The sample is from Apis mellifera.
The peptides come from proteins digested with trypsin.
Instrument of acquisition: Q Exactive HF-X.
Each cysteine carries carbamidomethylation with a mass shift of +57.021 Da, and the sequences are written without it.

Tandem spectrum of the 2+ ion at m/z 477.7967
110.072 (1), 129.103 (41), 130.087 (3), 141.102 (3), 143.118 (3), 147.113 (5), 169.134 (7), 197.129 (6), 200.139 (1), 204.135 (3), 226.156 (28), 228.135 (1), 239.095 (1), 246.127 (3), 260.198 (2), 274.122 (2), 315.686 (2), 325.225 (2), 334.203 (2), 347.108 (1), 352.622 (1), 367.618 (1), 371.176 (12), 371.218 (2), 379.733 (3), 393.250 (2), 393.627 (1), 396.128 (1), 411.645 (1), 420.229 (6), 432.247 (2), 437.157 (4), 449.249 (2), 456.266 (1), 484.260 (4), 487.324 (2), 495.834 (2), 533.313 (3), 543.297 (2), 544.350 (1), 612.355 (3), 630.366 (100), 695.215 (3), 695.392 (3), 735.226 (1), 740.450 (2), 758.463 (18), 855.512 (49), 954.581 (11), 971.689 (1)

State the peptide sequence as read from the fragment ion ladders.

The uncharged mass of the precursor at m/z 477.7967 (2+) is 953.579 Da.

y ladder, read from the C-terminal end, beginning with water plus a proton (19.018):
y1 147.113: +128.095 = K
y2 260.198: +113.085 = L/I
y3 420.229: +160.031 = C(+57.02)
y4 533.313: +113.084 = L/I
y5 630.366: +97.053 = P
y6 758.463: +128.097 = K
y7 855.512: +97.049 = P
From the final y ion to the full peptide (MH+): 99.07 = V

b ladder (N-terminus first), start = proton (1.007):
b2 197.129: +196.122 = a mass that would fit P + V
b3 325.225: +128.096 = K
b? 695.392: +370.167 = a stretch that the mass alone does not identify
Final b -> MH+ less water: 241.18 = a mass that would fit K + L/I

The matching sequence is VPKPLCIK, which has a calculated mass of 953.573 Da. Telling L from I takes more than these masses.

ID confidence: 99%
Identified fragments: 129.10: y1-H2O | 130.09: y1-NH3 | 147.11: y1 | 169.13: a2 | 197.13: b2 | 226.16: PK internal | 246.13: LC-CO internal | 260.20: y2 | 274.12: LC internal | 315.69: y5²⁺ | 325.23: b3 | 371.18: PLC internal | 371.22: y6-NH3²⁺ | 379.73: y6²⁺ | 420.23: y3 | 484.26: PLCI internal | 533.31: y4 | 630.37: y5 | 695.39: b6 | 758.46: y6 | 855.51: y7 | 954.58: p